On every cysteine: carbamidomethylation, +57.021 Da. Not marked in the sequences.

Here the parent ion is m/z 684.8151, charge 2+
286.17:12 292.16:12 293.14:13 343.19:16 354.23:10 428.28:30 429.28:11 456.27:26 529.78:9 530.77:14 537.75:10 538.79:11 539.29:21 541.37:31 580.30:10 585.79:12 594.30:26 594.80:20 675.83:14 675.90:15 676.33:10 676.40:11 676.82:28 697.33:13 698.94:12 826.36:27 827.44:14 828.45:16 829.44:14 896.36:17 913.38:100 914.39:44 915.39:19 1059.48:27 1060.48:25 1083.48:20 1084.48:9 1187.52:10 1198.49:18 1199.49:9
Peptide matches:
- GLDGLSERCAQY (99%)
Modified residues: only the fixed ones; Monoisotopic mass: 1367.6140 Da; Matched intensity: 66%; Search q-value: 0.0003; Neutral mass: 1367.616 Da
Assignments:
286.17: b3
292.16: y2-18
293.14: y2-17
343.19: b4
428.28: a5
456.27: b5
541.37: y4
594.30: b11^2
675.90: parent-18^2
697.33: y5
826.36: y6
827.44: y6+i
828.45: b8
896.36: y7-17
913.38: y7
914.39: y7+i
1059.48: b10
1083.48: y9
1084.48: y9+i
1187.52: b11
1198.49: y10
1199.49: y10+i

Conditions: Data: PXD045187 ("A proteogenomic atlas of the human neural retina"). This one is from Homo sapiens. Sample details: material: neural retina; clinical group: healthy (no visual impairment). Proteins were subjected to digestion with chymotrypsin. The instrument used was timsTOF Pro 2. MS2 resolution: low (0.5 m/z tolerance).